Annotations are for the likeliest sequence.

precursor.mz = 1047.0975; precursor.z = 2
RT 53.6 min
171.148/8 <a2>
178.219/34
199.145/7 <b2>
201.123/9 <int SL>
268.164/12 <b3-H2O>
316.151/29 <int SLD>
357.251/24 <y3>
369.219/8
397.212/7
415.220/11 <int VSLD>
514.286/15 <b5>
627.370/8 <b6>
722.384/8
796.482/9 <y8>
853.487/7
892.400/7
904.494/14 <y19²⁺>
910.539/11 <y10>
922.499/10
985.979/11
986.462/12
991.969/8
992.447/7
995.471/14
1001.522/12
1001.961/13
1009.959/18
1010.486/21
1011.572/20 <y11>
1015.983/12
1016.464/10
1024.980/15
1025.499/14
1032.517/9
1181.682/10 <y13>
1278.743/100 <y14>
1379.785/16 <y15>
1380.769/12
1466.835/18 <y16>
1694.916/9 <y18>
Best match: VVSLDLSTPGLTGGPAASLPLK
Probability: 0.99
PTMs: none | Mass error: +1.2 ppm | Bonds covered: 12 of 21 | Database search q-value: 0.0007 | Protein match: Uncharacterized protein (I4F81_002158, A0ACC3BNJ2) | Position in protein: 327-348 | Neutral mass: 2092.180 Da

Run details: The sample is from Pyropia haitanensis. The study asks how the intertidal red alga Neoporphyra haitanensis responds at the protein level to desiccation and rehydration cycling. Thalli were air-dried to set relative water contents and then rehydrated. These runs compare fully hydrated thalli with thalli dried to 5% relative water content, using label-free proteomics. Experimental condition: material: thalli; treatment: desiccation to 5% relative water content. Cleaved with trypsin. How were the spectra acquired? On Orbitrap Fusion Lumos, using HCD.